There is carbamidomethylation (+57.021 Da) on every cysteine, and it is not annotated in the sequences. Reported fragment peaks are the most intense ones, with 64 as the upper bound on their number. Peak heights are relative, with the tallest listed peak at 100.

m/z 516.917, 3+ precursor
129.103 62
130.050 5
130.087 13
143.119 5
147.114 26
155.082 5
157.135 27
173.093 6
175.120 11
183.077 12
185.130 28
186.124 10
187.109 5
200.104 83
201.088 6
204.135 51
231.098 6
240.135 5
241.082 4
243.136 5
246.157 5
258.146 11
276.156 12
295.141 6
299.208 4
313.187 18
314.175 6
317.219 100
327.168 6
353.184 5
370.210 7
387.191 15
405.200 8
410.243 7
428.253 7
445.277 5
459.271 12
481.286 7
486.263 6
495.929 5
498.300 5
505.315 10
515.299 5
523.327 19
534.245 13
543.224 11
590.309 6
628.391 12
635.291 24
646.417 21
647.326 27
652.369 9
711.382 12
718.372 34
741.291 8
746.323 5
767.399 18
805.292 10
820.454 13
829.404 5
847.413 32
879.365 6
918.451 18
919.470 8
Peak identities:
129.103	y1-H2O
130.087	y1-NH3
147.114	y1
258.146	y2-H2O
276.156	y2
299.208	internal GLK
387.191	y3-H2O
405.200	y3
410.243	b4-H2O
428.253	b4
523.327	b5-H2O
534.245	y4
635.291	y5
652.369	b6-H2O
746.323	y6-H2O
767.399	b7-H2O
879.365	y7
Peptide call: EGLKLEDETEEEK - near certain, 99%
Mods: none
Elemental formula: C64H105N15O29
Share of listed intensity explained: 27%
Cleavages seen: 7 of 12
Precursor neutral mass: 1547.729 Da

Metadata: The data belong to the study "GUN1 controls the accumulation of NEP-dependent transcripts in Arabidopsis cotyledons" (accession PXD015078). Sample from Arabidopsis thaliana. Peptides were produced with trypsin as the protease. Data acquired on Q Exactive.